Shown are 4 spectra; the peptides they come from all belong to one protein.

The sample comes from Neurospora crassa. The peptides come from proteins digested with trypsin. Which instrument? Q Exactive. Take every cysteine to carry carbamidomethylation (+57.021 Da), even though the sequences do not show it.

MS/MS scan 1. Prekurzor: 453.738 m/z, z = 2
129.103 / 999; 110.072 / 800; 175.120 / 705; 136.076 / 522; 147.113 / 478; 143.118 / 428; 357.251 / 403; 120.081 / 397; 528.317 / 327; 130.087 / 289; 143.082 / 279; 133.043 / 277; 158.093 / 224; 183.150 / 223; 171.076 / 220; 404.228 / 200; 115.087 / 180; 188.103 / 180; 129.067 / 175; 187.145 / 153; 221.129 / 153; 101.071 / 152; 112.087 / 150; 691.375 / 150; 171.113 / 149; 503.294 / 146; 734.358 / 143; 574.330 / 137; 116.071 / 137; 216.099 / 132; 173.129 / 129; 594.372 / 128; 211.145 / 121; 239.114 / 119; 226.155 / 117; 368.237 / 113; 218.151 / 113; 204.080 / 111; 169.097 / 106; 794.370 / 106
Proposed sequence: NTYGNPIK
Est. probability: 98%
Identified fragments: y1-H2O (129.103), imm(Y) (136.076), y1 (147.113), y3 (357.251), y5 (528.317), y1-NH3 (130.087), a2 (188.103), y6 (691.375), b2 (216.099)

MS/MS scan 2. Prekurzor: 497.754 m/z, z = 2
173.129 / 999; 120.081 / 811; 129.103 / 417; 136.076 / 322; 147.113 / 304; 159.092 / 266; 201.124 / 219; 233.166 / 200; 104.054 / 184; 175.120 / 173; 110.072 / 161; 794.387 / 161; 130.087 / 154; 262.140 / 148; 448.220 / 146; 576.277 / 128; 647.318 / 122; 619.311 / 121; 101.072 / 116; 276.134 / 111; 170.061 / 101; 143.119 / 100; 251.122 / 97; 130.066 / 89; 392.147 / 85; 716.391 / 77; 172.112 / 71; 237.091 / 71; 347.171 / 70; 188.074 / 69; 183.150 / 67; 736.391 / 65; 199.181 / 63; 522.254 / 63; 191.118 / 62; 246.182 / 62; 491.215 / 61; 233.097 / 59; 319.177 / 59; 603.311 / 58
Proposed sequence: TVFAGAWDK
Est. probability: 99%
Identified fragments: a2 (173.129), imm(F) (120.081), y1-H2O (129.103), y1 (147.113), imm(W) (159.092), b2 (201.124), y7 (794.387), y1-NH3 (130.087), y2 (262.140), y3 (448.220), y5 (576.277), y6 (647.318), internal FAG (276.134), internal FAGA (347.171)

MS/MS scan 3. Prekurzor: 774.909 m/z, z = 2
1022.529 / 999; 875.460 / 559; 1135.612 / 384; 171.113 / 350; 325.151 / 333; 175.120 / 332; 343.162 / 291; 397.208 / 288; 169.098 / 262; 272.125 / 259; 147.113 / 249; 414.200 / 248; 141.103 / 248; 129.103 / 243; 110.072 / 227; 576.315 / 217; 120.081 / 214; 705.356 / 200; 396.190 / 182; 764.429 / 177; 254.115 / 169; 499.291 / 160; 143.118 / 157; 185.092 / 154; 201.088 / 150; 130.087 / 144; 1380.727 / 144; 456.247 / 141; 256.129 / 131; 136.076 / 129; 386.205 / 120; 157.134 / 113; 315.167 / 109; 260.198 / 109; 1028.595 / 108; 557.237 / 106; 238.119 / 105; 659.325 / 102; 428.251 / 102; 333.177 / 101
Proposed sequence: APSSAIFVAESAGSVR
Est. probability: 99%
Identified fragments: y10 (1022.529), y9 (875.460), y11 (1135.612), internal VA (171.113), b4-H2O (325.151), y1 (175.120), b4 (343.162), b2 (169.098), internal PSS (272.125), b5 (414.200), a2 (141.103), y6 (576.315), imm(F) (120.081), y7 (705.356), b5-H2O (396.190), internal PSS-H2O (254.115), internal VA-CO (143.118), internal PS (185.092), internal AE (201.088), y14 (1380.727), internal PSSAI (456.247), b3 (256.129), a5 (386.205), a4 (315.167), b3-H2O (238.119)

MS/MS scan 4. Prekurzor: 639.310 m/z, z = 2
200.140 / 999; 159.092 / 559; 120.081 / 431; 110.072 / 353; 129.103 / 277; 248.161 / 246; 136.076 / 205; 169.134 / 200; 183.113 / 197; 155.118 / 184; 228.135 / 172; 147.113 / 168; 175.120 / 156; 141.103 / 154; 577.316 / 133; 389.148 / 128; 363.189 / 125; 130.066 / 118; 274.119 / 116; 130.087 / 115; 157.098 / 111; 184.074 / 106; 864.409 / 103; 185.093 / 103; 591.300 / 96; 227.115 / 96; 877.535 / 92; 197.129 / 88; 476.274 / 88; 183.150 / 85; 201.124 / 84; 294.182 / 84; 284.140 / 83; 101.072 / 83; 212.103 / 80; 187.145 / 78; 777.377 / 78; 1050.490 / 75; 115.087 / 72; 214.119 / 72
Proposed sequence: NIWSWDIDTK
Est. probability: 99%
Identified fragments: a2 (200.140), imm(W) (159.092), y1-H2O (129.103), y2 (248.161), b2 (228.135), y1 (147.113), internal SWD (389.148), y3 (363.189), internal WS (274.119), y1-NH3 (130.087), y7 (864.409), y5 (591.300), y4 (476.274), y6 (777.377), y8 (1050.490)

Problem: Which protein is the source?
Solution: WD repeat protein (NCU08485, Q1K8G7).

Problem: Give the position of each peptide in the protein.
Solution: NTYGNPIK (28-35), APSSAIFVAESAGSVR (49-64), TVFAGAWDK (97-105), NIWSWDIDTK (106-115).

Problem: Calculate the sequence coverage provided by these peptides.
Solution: 43 of the 396 residues, or 11%.